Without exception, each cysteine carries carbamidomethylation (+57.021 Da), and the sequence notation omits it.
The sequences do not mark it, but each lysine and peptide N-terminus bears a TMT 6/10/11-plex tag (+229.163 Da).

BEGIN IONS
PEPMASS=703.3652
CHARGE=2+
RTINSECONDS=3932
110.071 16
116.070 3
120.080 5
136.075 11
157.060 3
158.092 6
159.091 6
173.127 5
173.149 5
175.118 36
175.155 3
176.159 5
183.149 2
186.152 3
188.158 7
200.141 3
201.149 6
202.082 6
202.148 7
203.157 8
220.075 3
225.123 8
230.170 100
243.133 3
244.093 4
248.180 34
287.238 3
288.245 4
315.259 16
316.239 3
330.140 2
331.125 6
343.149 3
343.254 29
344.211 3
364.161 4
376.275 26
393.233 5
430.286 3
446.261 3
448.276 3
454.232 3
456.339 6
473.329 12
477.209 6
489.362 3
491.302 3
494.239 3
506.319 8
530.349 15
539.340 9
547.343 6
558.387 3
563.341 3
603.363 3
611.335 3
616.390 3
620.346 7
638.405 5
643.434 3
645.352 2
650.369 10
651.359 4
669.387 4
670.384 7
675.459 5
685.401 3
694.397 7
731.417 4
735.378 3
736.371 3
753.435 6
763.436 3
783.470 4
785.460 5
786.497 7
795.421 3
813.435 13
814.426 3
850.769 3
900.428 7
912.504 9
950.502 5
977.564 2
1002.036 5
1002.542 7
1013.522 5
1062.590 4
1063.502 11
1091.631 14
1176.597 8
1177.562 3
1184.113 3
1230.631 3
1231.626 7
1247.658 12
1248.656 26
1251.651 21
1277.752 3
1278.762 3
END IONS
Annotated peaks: 175.118 = y1, 494.239 = y4, 900.428 = y8, 1063.502 = y9, 343.254 = b1, 506.319 = b2, 563.341 = b3, 650.369 = b4, 813.435 = b5, 912.504 = b6, 1231.626 = b9, 158.092 = y1-NH3, 330.140 = y3-NH3, 477.209 = y4-NH3, 795.421 = b5-H2O, 315.259 = a1, 120.080 = imm(F), 136.075 = imm(Y), 230.170 = whole tag
Proposed peptide: LYGSYVFGDR (strong, 90%)
Formula: C63[13C]4H97N14[15N]O18
Calculated monoisotopic mass: 1404.7241 Da
Matched intensity: 37%
Observed mass: 1404.716 Da
Residues the ladder does not order: F7-D9

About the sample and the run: Species in the dataset: Homo sapiens and Mus musculus. The sample: method: TMT isobaric labelling, high pH reversed-phase fractionation, nanoLC-MS/MS DDA; fraction: fraction 3. Enzyme: trypsin. Fragmentation: HCD.